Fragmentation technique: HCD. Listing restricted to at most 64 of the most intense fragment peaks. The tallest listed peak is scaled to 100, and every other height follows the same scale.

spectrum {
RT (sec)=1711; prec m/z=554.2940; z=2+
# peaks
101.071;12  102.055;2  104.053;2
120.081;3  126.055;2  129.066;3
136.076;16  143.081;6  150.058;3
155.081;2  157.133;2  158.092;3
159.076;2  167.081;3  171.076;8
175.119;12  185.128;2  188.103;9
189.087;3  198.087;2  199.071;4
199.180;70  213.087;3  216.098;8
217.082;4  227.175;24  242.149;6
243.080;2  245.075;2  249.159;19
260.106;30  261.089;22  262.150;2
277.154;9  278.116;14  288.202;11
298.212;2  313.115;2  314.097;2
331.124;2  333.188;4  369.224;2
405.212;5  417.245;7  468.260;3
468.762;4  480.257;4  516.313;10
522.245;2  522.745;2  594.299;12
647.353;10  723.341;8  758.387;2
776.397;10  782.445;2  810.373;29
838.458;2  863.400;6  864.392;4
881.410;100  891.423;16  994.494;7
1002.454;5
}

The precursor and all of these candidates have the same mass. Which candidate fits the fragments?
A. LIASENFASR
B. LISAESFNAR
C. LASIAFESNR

A

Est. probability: 0.99
Peak labels:
- y1 +R, 175.12
- y2 +S, 262.15
- y3 +A, 333.19
- y4 +F, 480.26
- y5 +N, 594.30
- y6 +E, 723.34
- y7 +S, 810.37
- y8 +A, 881.41
- y9 +I, 994.49
- b2 +LI, 227.18
- b3 +A, 298.21
- y1-NH3, 158.09
- y8-H2O, 863.40
- a2, 199.18
- internal-IA-CO, 157.13
- internal-AS, 159.08
- internal-IA, 185.13
- internal-SE-CO, 189.09
- internal-SE-H2O, 199.07
- internal-SE, 217.08
- internal-SEN-H2O, 313.12
- internal-SEN, 331.12
- E immonium, 102.06
- F immonium, 120.08